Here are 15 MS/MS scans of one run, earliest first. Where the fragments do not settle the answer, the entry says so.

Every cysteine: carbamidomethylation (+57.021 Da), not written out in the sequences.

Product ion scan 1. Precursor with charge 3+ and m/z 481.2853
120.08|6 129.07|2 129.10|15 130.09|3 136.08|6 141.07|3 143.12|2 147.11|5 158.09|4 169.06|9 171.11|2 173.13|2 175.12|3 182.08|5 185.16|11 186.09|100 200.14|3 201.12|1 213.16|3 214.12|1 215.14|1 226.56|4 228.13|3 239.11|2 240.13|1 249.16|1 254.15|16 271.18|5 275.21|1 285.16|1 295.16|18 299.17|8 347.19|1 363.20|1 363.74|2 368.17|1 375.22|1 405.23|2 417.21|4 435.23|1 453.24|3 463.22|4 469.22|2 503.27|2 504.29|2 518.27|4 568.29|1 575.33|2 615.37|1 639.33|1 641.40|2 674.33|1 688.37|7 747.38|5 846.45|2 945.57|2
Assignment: GKKIDVIGITNQR (prob. 90%)
Fragment assignments:
y1	175.12
y4	518.27
y6	688.37
b6	641.40
y1-17	158.09
Apparently also in the isolation window: RAFQNGQAVFM[+15.9949]R (3+, m/z 480.91): y3 469.22, b4 503.27, y4 568.29, y5 639.33, b6 674.33

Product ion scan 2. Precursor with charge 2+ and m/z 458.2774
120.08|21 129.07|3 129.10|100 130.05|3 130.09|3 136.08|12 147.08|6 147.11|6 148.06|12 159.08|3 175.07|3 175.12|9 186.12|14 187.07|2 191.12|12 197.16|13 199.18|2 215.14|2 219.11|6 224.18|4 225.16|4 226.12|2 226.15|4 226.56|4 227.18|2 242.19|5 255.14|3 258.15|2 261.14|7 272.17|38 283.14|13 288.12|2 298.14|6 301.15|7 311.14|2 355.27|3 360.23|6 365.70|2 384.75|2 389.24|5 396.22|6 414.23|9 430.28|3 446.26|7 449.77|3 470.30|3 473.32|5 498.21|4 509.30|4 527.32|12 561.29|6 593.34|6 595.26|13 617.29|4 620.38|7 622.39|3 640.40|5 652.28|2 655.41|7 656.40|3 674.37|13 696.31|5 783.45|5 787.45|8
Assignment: KIEVVAEK (prob. 98%)
Fragment assignments:
y1	147.11
y4	446.26
y6	674.37
y7	787.45
b2	242.19
b4	470.30
b6	640.40
y1-18	129.10
y1-17	130.09
y2-18	258.15
y5-18	527.32
b2-18	224.18
b2-17	225.16
b6-18	622.39
Apparently also in the isolation window: SSETGEYFIGRK (3+, m/z 458.56): b2 175.07, y3 360.23, y4 473.32, y5 620.38, y6 783.45

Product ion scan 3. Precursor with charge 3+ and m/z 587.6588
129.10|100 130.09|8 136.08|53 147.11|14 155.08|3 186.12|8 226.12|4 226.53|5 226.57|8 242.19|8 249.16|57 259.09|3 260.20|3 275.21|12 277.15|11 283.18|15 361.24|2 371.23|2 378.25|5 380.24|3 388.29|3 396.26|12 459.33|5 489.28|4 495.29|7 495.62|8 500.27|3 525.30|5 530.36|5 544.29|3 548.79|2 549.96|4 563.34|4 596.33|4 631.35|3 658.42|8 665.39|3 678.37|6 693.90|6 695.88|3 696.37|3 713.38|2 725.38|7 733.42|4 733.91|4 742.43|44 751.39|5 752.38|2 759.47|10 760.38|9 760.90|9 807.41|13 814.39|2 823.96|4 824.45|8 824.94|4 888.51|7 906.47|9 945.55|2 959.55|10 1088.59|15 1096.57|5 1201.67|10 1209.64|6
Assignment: LKEELNKVEDTTTLK (prob. 99%)
Fragment assignments:
y1	147.11
y2	260.20
y3	361.24
y5	563.34
y6	678.37
y7	807.41
y8	906.47
y11^2	631.35
y12^2	695.88
y14^2	824.45
y14^3	549.96
b2	242.19
b3	371.23
b4	500.27
b13^2	751.39
y1-18	129.10
y1-17	130.09
b5-17	596.33
y12^2 isotope	696.37

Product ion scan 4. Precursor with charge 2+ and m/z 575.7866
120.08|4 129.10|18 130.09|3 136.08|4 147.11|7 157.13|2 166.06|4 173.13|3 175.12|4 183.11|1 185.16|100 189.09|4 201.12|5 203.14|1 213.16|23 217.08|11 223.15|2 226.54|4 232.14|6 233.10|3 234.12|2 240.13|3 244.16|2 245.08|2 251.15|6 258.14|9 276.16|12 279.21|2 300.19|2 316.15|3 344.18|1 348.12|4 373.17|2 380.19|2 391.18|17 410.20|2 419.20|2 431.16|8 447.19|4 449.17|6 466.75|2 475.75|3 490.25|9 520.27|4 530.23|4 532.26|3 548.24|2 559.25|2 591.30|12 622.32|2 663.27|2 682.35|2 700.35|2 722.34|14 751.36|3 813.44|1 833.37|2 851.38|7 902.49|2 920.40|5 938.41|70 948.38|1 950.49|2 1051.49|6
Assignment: VISEMTVDEK (prob. 99%)
Fragment assignments:
y1	147.11
y2	276.16
y3	391.18
y4	490.25
y5	591.30
y6	722.34
y7	851.38
y8	938.41
y9	1051.49
b2	213.16
b3	300.19
y1-18	129.10
y1-17	130.09
y2-18	258.14
y3-18	373.17
y7-18	833.37
y8-18	920.40
a2	185.16
int. IS-28	173.13
int. IS-18	183.11
int. SE-28	189.09
int. IS	201.12
int. SE	217.08
int. MT	233.10
int. DE	245.08
int. TVD	316.15
int. SEM	348.12
int. MTVD	447.19
int. SEMT	449.17

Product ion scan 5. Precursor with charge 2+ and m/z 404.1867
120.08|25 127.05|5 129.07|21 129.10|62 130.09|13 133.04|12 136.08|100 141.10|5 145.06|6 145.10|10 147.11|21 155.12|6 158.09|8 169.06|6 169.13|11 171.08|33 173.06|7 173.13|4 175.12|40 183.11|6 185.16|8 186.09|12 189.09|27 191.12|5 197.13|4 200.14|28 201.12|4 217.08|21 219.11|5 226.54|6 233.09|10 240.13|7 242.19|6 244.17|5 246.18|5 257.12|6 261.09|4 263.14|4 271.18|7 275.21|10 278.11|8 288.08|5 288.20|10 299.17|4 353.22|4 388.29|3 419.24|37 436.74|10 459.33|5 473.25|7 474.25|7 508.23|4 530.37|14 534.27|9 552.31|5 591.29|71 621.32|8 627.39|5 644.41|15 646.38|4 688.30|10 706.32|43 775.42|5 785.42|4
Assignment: DGESMLR (prob. 85%); else anything else (prob. 15%)
Fragment assignments:
y1	175.12
y2	288.20
y3	419.24
b2	173.06
y1-17	158.09
y2-17	271.18
a2	145.06

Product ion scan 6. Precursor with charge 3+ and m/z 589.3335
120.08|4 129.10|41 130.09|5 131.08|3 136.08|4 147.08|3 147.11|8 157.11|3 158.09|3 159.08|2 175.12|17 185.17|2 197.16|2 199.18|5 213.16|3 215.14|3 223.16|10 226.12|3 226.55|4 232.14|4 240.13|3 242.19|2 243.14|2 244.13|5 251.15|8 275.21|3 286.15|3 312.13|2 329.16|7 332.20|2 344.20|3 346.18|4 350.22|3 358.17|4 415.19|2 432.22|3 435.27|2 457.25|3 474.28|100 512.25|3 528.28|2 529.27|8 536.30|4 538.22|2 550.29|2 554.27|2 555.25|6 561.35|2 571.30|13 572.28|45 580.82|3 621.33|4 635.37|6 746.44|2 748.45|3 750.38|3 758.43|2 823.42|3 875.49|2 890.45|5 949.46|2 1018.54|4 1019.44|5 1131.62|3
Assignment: HIVWVLKDEEEIKK (prob. 99%)
Fragment assignments:
y1	147.11
y2	275.21
y7	890.45
y8	1018.54
y9	1131.62
y12^2	758.43
b2	251.15
b3	350.22
b4	536.30
b5	635.37
b6	748.45
y1-18	129.10
y1-17	130.09
b3-18	332.20
a2	223.16

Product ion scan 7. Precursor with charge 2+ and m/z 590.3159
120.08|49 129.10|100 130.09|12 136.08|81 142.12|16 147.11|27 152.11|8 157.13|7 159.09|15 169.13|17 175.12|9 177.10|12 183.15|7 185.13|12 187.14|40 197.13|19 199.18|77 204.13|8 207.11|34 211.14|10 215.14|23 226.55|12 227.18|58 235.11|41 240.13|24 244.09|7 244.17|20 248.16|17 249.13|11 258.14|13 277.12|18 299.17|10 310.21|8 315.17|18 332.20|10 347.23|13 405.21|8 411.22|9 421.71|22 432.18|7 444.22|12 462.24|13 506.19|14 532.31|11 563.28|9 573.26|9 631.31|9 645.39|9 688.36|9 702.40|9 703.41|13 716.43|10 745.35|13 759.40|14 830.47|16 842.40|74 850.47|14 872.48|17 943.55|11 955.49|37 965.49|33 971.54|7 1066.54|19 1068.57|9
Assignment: LTDFNEIVTK (prob. 99%)
Fragment assignments:
y1	147.11
y2	248.16
y3	347.23
y6	703.41
y7	850.47
y8	965.49
y9	1066.54
b2	215.14
y1-18	129.10
y1-17	130.09
b2-18	197.13
b5-18	573.26
a2	187.14
int. DFNE	506.19
Imm-F	120.08

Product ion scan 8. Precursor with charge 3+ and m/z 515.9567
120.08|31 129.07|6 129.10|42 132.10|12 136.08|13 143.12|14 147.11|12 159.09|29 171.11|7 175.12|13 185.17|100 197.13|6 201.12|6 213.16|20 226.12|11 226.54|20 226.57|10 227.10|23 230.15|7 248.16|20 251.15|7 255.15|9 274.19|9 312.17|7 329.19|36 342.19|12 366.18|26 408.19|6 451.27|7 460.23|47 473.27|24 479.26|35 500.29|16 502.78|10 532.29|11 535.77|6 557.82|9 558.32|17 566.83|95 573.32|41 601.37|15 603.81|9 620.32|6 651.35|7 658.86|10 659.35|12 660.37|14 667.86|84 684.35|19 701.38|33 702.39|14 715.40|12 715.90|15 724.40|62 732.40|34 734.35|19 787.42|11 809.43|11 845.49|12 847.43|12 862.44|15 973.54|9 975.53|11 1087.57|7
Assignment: VEHLPVGIQIMGPR (prob. 99%)
Fragment assignments:
y1	175.12
y3	329.19
y4	460.23
y5	573.32
y6	701.38
b3	366.18
b4	479.26
b7	732.40
b8	845.49
b9	973.54
y2-17	255.15
y3-17	312.17
y6-17	684.35
a2	201.12
a4	451.27

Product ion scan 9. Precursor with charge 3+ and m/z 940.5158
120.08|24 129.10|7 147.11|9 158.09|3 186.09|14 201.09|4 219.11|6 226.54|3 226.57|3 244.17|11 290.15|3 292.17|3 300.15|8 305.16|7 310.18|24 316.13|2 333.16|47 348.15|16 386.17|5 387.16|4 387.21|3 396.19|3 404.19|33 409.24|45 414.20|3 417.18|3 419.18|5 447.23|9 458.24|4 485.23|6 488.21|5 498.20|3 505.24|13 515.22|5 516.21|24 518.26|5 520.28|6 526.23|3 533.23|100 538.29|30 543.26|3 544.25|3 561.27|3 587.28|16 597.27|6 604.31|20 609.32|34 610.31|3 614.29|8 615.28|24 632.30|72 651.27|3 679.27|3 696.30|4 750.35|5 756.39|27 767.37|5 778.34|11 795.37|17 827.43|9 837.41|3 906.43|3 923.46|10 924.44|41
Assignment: LSDGTELAIIDKHVVEIKEDGTIVPK (prob. 60%); else anything else (prob. 40%)
Fragment assignments:
y1	147.11
y2	244.17
y1-18	129.10

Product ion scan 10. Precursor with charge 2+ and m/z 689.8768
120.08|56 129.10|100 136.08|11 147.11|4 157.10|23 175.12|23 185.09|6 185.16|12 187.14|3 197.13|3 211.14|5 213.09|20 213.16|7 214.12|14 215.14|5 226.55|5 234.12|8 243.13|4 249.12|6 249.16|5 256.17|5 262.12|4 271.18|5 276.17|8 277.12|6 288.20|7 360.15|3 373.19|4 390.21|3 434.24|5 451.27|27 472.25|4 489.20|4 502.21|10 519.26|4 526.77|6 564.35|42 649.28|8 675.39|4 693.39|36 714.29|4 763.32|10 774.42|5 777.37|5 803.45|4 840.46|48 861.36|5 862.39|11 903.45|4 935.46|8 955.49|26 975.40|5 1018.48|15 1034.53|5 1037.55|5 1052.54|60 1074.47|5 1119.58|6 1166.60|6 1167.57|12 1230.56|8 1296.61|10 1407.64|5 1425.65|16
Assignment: VLESFLEAETLK (prob. 90%)
Fragment assignments:
y1	147.11
y7	803.45
y9	1037.55
y10	1166.60
b2	213.16
y1-18	129.10
a2	185.16
Imm-F	120.08
Apparently also in the isolation window: GVVNFKEEDPDFEIYIR (3+, m/z 690.68): b2 157.10, y1 175.12, b3 256.17, y2 288.20, y3 451.27, y4 564.35, y5 693.39, b7 774.42, y6 840.46, b8 903.45, y7 955.49, b9 1018.48, y8 1052.54, y9 1167.57, b11 1230.56, y10 1296.61, y11 1425.65

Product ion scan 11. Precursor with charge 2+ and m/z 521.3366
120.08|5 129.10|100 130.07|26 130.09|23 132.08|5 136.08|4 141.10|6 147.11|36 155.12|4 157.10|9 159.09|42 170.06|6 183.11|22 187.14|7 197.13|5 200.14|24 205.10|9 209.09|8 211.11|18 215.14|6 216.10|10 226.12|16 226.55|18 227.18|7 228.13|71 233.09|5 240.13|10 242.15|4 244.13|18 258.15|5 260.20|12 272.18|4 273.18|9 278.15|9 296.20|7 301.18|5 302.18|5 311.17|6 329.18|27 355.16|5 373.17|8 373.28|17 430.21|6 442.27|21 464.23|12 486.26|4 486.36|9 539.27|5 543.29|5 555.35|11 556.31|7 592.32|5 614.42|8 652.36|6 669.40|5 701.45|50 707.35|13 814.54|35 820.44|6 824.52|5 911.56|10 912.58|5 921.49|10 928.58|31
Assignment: INISQILLK (prob. 99%)
Fragment assignments:
y1	147.11
y2	260.20
y3	373.28
y4	486.36
y5	614.42
y6	701.45
y7	814.54
y8	928.58
b2	228.13
b5	556.31
b6	669.40
y1-18	129.10
y1-17	130.09
y8-17	911.56
b2-17	211.11
b6-17	652.36
a2	200.14
int. SQ	216.10
int. IL	227.18
int. QI	242.15
int. ISQ-18	311.17
int. ISQ	329.18
int. ISQI	442.27

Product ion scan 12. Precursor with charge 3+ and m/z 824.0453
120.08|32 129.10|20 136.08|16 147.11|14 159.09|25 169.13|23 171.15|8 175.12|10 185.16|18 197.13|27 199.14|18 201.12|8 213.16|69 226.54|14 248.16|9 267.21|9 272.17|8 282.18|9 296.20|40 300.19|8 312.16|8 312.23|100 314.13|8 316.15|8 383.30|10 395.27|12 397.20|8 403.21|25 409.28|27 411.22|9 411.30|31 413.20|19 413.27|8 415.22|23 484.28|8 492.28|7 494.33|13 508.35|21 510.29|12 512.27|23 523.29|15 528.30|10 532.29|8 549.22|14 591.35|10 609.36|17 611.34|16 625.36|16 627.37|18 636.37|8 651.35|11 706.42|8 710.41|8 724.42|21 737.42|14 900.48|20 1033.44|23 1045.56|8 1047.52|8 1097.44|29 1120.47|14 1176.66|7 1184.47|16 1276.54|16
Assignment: WSDGREITSEDFM[+15.9949]YTFQLTK (prob. 90%)
Fragment assignments:
y1	147.11
y2	248.16
y5	636.37
y6	737.42
y7	900.48
y8	1047.52
b11	1276.54
y1-18	129.10
Imm-F	120.08
Imm-Y	136.08
Imm-W	159.09

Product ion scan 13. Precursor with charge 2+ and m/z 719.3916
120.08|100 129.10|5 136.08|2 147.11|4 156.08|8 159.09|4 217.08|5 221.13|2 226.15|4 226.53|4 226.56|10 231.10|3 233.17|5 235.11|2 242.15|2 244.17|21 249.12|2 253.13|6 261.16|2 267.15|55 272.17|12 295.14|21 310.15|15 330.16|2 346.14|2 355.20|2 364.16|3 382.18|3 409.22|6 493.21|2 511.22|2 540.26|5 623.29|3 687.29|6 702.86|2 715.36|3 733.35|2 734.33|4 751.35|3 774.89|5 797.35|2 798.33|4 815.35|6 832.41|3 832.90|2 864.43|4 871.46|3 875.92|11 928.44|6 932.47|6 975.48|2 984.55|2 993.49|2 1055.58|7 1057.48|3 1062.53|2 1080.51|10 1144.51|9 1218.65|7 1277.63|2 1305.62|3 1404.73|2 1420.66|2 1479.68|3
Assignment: TFTVNYIIVDPR (prob. 35%); else anything else (prob. 65%)
Fragment assignments:
y2	272.17
b2	249.12
a2	221.13
Imm-F	120.08
Imm-Y	136.08
Apparently also in the isolation window: FFLSDGSWYAIRPSGTEPK (3+, m/z 720.02): y1 147.11, y2 244.17, b2 295.14, y7 715.36, y8 871.46, y9 984.55, y10 1055.58, y11 1218.65, y12 1404.73

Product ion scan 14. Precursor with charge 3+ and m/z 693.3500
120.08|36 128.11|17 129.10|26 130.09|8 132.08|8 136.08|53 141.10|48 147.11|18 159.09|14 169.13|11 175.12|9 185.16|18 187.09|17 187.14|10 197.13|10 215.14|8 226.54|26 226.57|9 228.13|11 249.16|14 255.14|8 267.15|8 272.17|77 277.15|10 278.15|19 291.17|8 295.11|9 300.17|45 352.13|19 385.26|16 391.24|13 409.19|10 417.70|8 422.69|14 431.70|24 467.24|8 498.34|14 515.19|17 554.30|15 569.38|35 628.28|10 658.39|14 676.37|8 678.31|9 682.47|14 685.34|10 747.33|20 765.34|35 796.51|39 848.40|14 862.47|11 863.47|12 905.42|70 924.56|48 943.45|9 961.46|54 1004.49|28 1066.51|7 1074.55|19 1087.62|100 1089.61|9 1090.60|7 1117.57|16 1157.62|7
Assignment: TGKEFDSPVLVGYMYIMK (prob. 99%)
Fragment assignments:
y1	147.11
y2	278.15
y3	391.24
y4	554.30
y5	685.34
y6	848.40
y7	905.42
y8	1004.49
y9	1117.57
b6	678.31
b7	765.34
b8^2	431.70
b9	961.46
b10	1074.55
y1-18	129.10
y1-17	130.09
b7-18	747.33
b8-18^2	422.69
b9-18	943.45
int. GYM	352.13
int. GYMY	515.19
Imm-F	120.08
Imm-Y	136.08
Apparently also in the isolation window: LWYQNLALIPR (2+, m/z 693.90): y1 175.12, y2 272.17, b2 300.17, y3 385.26, y4 498.34, y5 569.38, y7 796.51, y8 924.56, y9 1087.62

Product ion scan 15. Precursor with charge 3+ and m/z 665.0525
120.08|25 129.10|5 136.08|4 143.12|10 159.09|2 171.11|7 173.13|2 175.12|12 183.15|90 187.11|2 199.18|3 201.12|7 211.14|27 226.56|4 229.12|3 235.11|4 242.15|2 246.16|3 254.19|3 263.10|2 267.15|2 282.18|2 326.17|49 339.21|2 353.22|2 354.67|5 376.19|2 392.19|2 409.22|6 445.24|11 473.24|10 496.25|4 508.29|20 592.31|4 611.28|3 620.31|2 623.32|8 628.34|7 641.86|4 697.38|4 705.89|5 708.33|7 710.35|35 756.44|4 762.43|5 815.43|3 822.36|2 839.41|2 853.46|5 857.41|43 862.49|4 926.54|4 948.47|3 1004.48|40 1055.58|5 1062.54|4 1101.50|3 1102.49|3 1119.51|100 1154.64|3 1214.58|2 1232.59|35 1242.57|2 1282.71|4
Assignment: GIVSLIQGAVEGIKPENIR (prob. 90%)
Fragment assignments:
y1	175.12
y5	628.34
y6	756.44
y8	926.54
y9	1055.58
y10	1154.64
y12	1282.71
y12^2	641.86
y13^2	705.89
y14^2	762.43
y16^2	862.49
b2	171.11
y13-17^2	697.38
a2	143.12

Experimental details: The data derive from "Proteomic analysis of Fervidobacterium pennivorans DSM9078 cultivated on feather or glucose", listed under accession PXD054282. The sample originates from Fervidobacterium pennivorans DSM 9078. Recorded for this sample: strain: DSM 9078; genome: CP003260. Cleavage enzyme: trypsin. Instrument used: Orbitrap Exploris 480.